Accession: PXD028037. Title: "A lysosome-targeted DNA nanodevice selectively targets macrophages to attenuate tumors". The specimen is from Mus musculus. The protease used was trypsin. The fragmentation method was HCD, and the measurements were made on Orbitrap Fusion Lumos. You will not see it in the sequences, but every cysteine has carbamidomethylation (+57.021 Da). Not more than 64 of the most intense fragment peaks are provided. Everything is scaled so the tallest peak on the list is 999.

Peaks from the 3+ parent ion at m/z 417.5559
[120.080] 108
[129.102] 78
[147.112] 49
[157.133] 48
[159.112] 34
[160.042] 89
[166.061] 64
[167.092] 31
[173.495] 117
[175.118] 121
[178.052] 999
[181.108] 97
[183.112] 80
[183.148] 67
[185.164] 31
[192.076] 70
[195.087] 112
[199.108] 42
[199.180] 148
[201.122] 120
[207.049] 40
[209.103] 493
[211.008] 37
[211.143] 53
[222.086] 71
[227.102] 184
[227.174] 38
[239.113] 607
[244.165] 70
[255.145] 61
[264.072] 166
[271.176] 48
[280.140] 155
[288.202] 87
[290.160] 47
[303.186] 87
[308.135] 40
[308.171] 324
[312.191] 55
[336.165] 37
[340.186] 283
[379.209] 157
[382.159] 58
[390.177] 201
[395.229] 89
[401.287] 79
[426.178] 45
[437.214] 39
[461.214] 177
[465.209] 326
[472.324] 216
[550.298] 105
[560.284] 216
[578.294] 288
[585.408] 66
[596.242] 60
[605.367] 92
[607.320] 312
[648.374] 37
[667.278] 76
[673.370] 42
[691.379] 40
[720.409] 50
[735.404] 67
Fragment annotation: y3 +HAY at 390.177, y4 +A at 461.214, y5 +V at 560.284, y6 +L at 673.370, b2 +TH at 239.113, b3 +P at 336.165, b4 +E at 465.209, b5 +L at 578.294, b6 +L at 691.379, a3 at 308.171, a4 at 437.214, a5 at 550.298, int. AHA at 280.140, int. PEL at 340.186, int. VAHA at 379.209
Sequence: THPELLVAHAY - 99%
PTMs: none
Chemical formula: C58H87N15O16
Calculated mass: 1249.6455 Da
Precursor mass error: +0.3 ppm
Share of listed intensity explained: 36%
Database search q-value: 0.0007
From protein: Heme oxygenase 1 (Hmox1, P14901)
Observed mass: 1249.646 Da
Order taken from the database: T1-H2, H9-Y11